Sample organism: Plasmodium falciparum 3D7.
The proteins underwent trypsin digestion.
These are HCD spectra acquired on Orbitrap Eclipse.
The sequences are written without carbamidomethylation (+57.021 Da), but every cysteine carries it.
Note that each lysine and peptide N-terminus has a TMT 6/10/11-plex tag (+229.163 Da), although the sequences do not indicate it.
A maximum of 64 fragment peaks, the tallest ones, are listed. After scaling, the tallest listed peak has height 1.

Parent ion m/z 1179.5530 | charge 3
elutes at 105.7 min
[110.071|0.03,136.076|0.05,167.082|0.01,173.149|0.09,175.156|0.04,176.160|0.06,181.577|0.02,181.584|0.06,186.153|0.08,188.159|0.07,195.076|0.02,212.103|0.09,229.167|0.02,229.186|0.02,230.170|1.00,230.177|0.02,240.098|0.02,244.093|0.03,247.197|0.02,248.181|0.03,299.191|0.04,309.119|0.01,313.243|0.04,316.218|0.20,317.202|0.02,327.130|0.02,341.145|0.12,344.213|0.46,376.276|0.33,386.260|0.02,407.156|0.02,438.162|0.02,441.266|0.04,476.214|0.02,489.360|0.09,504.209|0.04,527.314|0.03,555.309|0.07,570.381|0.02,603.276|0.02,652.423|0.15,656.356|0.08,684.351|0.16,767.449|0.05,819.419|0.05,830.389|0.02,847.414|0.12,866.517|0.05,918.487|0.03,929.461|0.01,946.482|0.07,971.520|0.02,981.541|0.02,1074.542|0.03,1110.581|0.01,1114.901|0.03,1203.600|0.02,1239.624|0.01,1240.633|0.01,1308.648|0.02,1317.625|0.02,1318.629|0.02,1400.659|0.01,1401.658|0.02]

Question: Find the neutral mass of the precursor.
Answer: 3535.637 Da, found by subtracting 1.00728 from the m/z and multiplying the difference by 3.

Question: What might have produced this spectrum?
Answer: NPNEYVQQDT[Phospho]FKQS[Phospho]EEDVDYLK
Posterior probability: 0.99

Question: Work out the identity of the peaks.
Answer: 230.170: intact tag, 344.213: b1, 376.276: y1, 316.218: a1, 684.351: b4, 652.423: y3, 341.145: internal-PNE, 847.414: b5, 489.360: y2, 212.103: internal-PN, 656.356: a4, 946.482: b6, 555.309: b3, 767.449: y4, 136.076: imm Y, 866.517: y5, 819.419: a5, 504.209: internal-PNEY, 441.266: b2, 244.093: internal-NE, 527.314: a3, 1074.542: b7, 918.487: a6, 1308.648: y9-98, 1318.629: b9 isotope, 1317.625: b9, 981.541: y6, 407.156: internal-NEY, 603.276: internal-PNEYV, 1401.658: b10-98 isotope, 830.389: b5-17, 929.461: b6-17, 1240.633: y8 isotope, 1239.624: y8, 1110.581: y7, 1400.659: b10-98

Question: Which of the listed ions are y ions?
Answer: y1, y2, y3, y4, y5, y6, y7 and y8.

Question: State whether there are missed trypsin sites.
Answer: Cleavage did not occur after K12; the total is 1.